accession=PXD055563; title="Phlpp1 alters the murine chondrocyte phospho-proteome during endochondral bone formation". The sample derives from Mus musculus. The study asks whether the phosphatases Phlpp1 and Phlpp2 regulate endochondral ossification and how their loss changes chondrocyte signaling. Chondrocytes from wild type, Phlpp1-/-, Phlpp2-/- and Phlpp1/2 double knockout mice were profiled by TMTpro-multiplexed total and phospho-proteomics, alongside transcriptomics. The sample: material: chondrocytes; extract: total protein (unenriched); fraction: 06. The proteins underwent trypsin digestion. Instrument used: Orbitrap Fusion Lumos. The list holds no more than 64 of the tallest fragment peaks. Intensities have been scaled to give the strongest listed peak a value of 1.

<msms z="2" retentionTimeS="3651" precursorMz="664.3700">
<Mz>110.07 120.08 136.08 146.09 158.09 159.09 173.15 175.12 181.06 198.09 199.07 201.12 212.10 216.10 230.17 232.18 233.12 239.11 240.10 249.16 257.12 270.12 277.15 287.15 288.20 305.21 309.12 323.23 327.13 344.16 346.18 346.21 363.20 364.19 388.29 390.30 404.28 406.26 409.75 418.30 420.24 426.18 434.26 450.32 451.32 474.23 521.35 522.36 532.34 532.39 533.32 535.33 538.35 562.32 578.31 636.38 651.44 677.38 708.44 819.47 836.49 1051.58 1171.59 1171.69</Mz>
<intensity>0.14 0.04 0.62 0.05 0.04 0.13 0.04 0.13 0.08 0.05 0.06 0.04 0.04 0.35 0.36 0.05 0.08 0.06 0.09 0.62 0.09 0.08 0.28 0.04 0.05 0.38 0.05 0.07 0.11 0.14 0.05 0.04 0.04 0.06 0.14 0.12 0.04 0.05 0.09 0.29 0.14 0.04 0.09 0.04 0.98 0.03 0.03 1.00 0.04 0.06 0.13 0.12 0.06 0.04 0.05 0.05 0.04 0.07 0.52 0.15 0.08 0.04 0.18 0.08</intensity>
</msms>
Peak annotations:
mz,ion
451.32,y1
522.36,y2
708.44,y3
836.49,y4
1051.58,y6
277.15,b2
364.19,b3
819.47,y4-NH3
346.18,b3-H2O
474.23,b4-H2O
249.16,a2
198.09,int(SQ-H2O)
201.12,int(LS)
216.10,int(SQ)
257.12,int(QQ)
344.16,int(SQQ)
136.08,Imm-Y
159.09,Imm-W
305.21,intact tag
Candidates, best first:
- YLSQQWAK[TMTpro] (confident)
Calculated monoisotopic mass: 1326.7257 Da | Mass error: -0.2 ppm | Bond coverage: 6 of 7 | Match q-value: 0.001 | Protein's organism: Mus musculus | Neutral mass: 1326.725 Da | Stretches of unproven order: Y1-L2